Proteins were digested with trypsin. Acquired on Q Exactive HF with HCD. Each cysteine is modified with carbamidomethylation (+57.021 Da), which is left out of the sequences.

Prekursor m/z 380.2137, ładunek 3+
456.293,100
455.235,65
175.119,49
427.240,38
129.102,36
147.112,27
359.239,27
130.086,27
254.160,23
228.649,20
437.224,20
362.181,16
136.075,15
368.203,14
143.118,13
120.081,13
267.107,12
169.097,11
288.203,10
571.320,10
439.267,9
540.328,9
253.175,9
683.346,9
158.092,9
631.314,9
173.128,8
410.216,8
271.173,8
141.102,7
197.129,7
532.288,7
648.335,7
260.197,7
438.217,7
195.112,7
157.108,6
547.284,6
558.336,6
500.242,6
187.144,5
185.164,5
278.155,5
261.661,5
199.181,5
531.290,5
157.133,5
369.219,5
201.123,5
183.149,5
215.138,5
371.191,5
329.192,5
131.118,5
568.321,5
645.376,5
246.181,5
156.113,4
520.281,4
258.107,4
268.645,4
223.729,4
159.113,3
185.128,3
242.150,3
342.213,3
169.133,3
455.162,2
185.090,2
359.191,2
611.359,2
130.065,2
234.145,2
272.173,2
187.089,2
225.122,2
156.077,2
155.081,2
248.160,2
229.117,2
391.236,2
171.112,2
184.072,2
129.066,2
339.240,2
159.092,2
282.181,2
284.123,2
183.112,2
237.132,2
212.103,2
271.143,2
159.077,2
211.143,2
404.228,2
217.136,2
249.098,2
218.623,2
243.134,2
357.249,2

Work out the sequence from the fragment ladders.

With m/z 380.2137 and charge 3+, the precursor has a neutral mass of 1137.619 Da.

y series, reading in from the C-terminus, initial value water plus a proton (19.018):
y1 175.119: +156.101 = R
y2 288.203: +113.084 = L/I
y3 359.239: +71.036 = A
y4 456.293: +97.054 = P
y5 571.320: +115.027 = D
Remaining mass between the last y ion and MH+: 567.31 = residues left unassigned

b series, N-terminal end first, starting from the mass of a proton (1.007):
b2 254.160: +253.153 = a gap that may be P + R (this step gives no order)
b3 368.203: +114.043 = N
b4 455.235: +87.032 = S
b5 568.321: +113.086 = L/I
b6 683.346: +115.025 = D

Together the steps give [253.153]NSLDPALR, with each open stretch written as its mass. Each L may be isoleucine.

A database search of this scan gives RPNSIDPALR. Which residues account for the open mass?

253.153: RP, 253.154 by calculation
Calculated mass 1137.625 Da; observed 1137.619 Da.

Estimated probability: 0.99
Fragment ions: 175.119: y1+, 288.203: y2+, 359.239: y3+, 456.293: y4+, 228.649: y4++, 571.320: y5+, 254.160: b2+, 368.203: b3+, 455.235: b4+, 568.321: b5+, 683.346: b6+, 157.108: y1-H2O+, 158.092: y1-NH3+, 271.173: y2-NH3+, 342.213: y3-NH3+, 439.267: y4-NH3+, 237.132: b2-NH3+, 437.224: b4-H2O+, 427.240: a4+, 540.328: a5+, 141.102: int. PA-CO, 157.133: int. AL-CO, 169.097: int. PA, 173.128: int. SI-CO, 183.112: int. SI-H2O, 185.128: int. AL, 201.123: int. SI, 212.103: int. PN, 229.117: int. ID, 282.181: int. PAL, 284.123: int. DPA